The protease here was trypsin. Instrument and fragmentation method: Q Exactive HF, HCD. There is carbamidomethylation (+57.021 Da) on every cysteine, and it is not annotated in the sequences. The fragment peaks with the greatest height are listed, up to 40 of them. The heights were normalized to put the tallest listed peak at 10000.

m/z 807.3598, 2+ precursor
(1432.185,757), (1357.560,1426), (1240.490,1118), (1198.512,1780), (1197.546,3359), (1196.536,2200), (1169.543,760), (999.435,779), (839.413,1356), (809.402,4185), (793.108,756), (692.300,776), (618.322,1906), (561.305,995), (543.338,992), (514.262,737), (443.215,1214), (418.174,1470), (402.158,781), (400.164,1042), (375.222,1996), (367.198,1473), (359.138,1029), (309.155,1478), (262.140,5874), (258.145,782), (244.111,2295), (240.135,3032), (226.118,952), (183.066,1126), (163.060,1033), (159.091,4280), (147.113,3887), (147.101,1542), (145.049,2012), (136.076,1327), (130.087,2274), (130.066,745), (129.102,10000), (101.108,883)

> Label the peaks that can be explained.
147.113 y1, 262.140 y2, 375.222 y3, 561.305 y4, 618.322 y5, 1196.536 y10, 258.145 b2, 418.174 b3, 129.102 y1-H2O, 130.087 y1-NH3, 240.135 b2-H2O, 400.164 b3-H2O, 101.108 a1, 359.138 int CPT, 136.076 imm(Y), 159.091 imm(W)

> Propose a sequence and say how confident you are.
KECPTCGYGWLDK (confidence 0.99)

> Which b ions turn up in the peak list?
b2 and b3.

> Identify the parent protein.
Uncharacterized protein (CHLRE_16g657650v5, A8J8I8), residues 9 to 21.